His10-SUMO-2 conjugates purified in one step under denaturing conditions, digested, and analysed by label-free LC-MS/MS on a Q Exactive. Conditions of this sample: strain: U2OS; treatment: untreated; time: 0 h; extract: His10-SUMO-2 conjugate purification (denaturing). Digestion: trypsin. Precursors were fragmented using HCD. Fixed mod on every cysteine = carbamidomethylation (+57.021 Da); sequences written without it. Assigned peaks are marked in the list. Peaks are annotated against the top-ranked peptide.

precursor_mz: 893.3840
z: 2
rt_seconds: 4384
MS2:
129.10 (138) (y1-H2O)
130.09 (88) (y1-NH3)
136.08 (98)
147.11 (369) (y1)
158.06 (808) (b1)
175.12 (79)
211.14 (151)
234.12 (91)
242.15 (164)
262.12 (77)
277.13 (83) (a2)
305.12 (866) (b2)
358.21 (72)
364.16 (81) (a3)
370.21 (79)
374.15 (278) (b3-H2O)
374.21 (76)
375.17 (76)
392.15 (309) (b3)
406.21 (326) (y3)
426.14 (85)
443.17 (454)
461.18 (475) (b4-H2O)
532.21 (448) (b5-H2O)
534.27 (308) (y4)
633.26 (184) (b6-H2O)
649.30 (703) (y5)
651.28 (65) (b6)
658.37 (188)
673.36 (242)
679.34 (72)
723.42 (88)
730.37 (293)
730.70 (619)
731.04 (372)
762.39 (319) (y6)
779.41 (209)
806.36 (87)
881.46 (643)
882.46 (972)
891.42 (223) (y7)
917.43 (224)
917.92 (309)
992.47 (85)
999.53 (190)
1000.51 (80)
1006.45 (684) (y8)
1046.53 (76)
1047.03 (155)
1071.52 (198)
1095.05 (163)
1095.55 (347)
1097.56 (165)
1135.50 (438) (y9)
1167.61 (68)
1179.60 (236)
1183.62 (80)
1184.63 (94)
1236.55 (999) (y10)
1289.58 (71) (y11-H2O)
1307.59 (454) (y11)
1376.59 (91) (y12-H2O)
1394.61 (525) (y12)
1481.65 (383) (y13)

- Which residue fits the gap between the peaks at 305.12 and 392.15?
  Difference 87.03, in line with serine (S) (residue mass 87.03).

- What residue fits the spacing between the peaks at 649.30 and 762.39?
  Gap of 113.09 observed, consistent with residue mass 113.08 for leucine or isoleucine (L/I).

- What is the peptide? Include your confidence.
  [Carbamyl]-NFSSATEDEIDQCVK
Confidence: high

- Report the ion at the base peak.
  The ion y10 gives the peak at m/z 1236.55; it corresponds to the last 10 residues (TEDEIDQCVK), charge 1+.

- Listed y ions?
  y1, y3, y4, y5, y6, y7, y8, y9, y10, y11, y12 and y13.

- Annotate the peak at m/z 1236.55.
  At m/z 1236.55: y10, corresponding to the last 10 residues (TEDEIDQCVK), charge 1+.